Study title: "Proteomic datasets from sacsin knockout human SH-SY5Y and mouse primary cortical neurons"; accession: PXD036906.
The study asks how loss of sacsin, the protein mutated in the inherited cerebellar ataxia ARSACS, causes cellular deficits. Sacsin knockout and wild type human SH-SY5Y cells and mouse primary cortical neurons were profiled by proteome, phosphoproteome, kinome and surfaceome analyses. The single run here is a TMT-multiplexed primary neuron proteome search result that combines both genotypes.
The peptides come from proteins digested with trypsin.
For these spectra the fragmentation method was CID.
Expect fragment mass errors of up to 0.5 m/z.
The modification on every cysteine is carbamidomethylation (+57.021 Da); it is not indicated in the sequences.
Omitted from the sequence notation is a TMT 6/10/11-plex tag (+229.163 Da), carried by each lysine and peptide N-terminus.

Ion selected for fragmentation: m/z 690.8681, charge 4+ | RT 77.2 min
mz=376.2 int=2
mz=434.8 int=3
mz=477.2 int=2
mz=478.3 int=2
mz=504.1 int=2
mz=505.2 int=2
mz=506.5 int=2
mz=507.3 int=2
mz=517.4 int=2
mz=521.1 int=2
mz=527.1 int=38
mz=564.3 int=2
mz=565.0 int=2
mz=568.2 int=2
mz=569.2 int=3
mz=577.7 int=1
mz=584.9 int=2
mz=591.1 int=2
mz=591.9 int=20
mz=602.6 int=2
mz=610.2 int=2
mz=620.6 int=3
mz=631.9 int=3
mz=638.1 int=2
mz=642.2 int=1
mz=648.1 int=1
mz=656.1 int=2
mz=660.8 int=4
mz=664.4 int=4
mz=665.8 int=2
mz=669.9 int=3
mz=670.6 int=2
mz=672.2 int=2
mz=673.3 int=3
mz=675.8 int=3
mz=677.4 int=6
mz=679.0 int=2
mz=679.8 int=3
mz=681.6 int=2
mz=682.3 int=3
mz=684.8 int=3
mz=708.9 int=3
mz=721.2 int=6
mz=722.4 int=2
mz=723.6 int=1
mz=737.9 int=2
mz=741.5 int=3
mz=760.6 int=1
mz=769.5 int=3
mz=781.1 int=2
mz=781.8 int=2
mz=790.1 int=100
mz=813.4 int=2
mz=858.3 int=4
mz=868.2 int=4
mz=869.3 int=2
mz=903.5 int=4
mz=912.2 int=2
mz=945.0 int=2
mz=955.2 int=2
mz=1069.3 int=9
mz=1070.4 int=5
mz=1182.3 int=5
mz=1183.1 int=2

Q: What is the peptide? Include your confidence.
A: FEGTGFSNIPQLIDHHFNTK
How sure: 99%

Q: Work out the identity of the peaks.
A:
y11 3+	527.1
y3	591.1
b9 2+	591.9
b4	664.4
y9 2+	677.4
y10 2+	741.5
y11 2+	790.1
y5-NH3	858.3
b6	868.2
b6 13C	869.3
y13 2+	903.5
b8	1069.3
b8 13C	1070.4